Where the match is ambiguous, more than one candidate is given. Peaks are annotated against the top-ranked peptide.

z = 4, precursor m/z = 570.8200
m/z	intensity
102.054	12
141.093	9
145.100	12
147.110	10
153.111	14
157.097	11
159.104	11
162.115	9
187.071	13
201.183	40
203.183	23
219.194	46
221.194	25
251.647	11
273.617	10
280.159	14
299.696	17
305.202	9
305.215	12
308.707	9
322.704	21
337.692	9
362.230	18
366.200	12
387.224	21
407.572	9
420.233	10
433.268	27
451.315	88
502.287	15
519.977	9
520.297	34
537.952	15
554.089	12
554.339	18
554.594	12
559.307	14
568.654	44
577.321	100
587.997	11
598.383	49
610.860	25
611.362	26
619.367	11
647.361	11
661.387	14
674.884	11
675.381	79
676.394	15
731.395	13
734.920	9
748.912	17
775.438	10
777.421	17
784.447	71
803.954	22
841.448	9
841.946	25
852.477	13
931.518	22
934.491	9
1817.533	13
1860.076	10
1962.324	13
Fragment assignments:
ion	m/z
E immonium	102.05
internal GE	187.07
y(2)++	299.70
whole tag	305.22
b(1)	362.23
b(2)	433.27
y(1)	451.32
b(3)-H2O	502.29
b(3)	520.30
b(4)-H2O	559.31
y(10)+++	568.65
b(4)	577.32
y(2)	598.38
b(8)++	610.86
b(8)++ 13C	611.36
internal GK(itraq8)E	619.37
b(9)++	675.38
internal GGK(itraq8)E	676.39
b(6)	731.40
b(10)++	748.91
y(8)++	775.44
b(11)++	777.42
y(4)	784.45
y(9)++	803.95
b(12)++	841.95
y(10)++	852.48
y(5)	931.52
Proposed sequence: (itraq8)-GASGPGGK(itraq8)EFGEFK(itraq8)
Match probability: 99%
Mods: an iTRAQ 8-plex tag on the N-terminus, an iTRAQ 8-plex tag on K8 and an iTRAQ 8-plex tag on K14 | Elemental formula: C82[13C]21H162N25[15N]3O29 | Monoisotopic mass: 2279.2678 Da | Matched intensity: 61% | Bonds covered: 12 of 13 | Neutral mass: 2279.251 Da | Residues the ladder does not order: G7-K8

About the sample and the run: The sample was obtained from Phaeodactylum tricornutum. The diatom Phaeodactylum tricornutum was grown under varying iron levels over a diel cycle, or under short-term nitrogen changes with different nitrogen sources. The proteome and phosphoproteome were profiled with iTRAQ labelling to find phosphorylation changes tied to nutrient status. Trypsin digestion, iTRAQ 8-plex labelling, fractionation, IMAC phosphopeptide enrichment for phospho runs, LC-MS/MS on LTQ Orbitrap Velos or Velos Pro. Conditions of this sample: material: cells; fraction: fraction 3. Spectra were acquired on LTQ Orbitrap Velos.